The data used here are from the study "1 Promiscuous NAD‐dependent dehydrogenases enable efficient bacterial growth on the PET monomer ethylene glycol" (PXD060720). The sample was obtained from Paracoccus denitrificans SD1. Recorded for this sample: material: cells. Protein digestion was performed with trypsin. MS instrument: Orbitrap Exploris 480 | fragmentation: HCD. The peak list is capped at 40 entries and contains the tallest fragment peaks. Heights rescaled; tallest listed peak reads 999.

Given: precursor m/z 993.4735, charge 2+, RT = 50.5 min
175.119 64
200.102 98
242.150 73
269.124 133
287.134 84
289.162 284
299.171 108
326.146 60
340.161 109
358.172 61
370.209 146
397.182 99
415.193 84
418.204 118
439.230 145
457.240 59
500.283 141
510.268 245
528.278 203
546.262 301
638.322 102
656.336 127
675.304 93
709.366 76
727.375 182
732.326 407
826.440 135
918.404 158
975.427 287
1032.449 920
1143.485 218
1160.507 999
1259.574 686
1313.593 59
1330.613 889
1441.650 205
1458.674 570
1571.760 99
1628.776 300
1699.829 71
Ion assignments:
1160.507 → y12
1032.449 → y11
1330.613 → y14
1259.574 → y13
1458.674 → y15
732.326 → y8
546.262 → y6
1628.776 → y17
975.427 → y10
289.162 → y3
510.268 → b7-H2O
1143.485 → y12-NH3
1441.650 → y15-NH3
528.278 → b7
727.375 → b9
918.404 → y9
370.209 → internal-AGLQ
500.283 → a7
826.440 → b10
269.124 → b4-H2O
656.336 → b8
418.204 → y4
340.161 → b5-H2O
299.171 → internal-GLQ
638.322 → b8-H2O
1571.760 → y16
397.182 → b6-H2O
200.102 → b3
675.304 → y7
287.134 → b4
415.193 → b6
709.366 → b9-H2O
242.150 → internal-LQ
175.119 → y1
358.172 → b5
1313.593 → y14-NH3
Call: GAASAGLQAVQGGWGEGAEGGR [99%]
Chemical formula: C82H128N28O30 | Theoretical neutral mass: 1984.9351 Da | Precursor mass error: -1.3 ppm | Intensity explained: 96% | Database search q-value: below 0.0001 | Source protein: MOSC domain containing protein (Pden_0878, A1B0E5) | Residues: 65-86 | Order taken from the database: G1-A3, G17-A18